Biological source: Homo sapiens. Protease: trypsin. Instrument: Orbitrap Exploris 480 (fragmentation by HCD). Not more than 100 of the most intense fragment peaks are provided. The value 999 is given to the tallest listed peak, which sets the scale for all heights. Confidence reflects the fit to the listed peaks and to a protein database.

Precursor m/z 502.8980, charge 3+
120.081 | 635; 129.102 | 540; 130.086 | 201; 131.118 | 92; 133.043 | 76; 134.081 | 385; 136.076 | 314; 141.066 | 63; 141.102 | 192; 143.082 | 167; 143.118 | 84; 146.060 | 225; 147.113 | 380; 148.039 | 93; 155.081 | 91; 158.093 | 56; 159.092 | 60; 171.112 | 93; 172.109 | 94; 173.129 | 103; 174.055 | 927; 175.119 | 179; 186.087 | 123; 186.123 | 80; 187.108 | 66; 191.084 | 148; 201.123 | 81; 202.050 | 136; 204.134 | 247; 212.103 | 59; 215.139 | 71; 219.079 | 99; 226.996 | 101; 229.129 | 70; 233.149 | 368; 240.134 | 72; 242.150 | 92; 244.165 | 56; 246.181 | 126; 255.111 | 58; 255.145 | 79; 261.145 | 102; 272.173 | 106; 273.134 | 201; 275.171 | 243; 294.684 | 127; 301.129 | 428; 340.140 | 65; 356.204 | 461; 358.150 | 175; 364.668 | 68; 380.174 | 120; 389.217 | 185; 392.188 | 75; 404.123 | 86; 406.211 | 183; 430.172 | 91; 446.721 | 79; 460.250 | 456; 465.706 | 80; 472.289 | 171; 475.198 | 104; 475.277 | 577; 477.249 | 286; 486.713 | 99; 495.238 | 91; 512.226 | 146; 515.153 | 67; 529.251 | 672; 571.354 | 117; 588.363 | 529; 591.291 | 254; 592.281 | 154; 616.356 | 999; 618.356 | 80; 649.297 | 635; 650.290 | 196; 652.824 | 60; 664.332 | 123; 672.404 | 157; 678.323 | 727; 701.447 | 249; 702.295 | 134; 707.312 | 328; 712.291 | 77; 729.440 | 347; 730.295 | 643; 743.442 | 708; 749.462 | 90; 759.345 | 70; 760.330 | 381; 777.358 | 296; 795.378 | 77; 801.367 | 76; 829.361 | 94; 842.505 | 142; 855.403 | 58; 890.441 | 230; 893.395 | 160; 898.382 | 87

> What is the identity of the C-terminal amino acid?
Lysine (K).

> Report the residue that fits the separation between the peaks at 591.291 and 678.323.
gap=87.032; residue=serine (S); residue mass=87.032

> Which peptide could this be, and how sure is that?
HYGPGW[Dioxidation]VSMANAGK, 90%

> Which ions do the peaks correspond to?
129.10 = y1-H2O, 130.09 = y1-NH3, 136.08 = Y immonium, 147.11 = y1, 159.09 = W immonium, 186.12 = y2-H2O, 187.11 = y2-NH3, 204.13 = y2, 212.10 = int(GPG), 273.13 = a2, 275.17 = y3, 301.13 = b2, 340.14 = b3-H2O, 358.15 = b3, 389.22 = y4, 430.17 = int(GPGW[Dioxidation]), 460.25 = y5, 512.23 = b5, 591.29 = y6, 678.32 = y7, 702.30 = a6, 712.29 = b6-H2O, 730.30 = b6, 801.37 = a7, 829.36 = b7, 898.38 = b8-H2O

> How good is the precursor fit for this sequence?
Referenced to the computed m/z of 502.8980, the error is 0.0 ppm.

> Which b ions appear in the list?
b2, b3, b5, b6 and b7.

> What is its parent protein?
Peptidyl-prolyl cis-trans isomerase B (PPIB, P23284), residues 132 to 145.

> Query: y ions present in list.
y1, y2, y3, y4, y5, y6 and y7.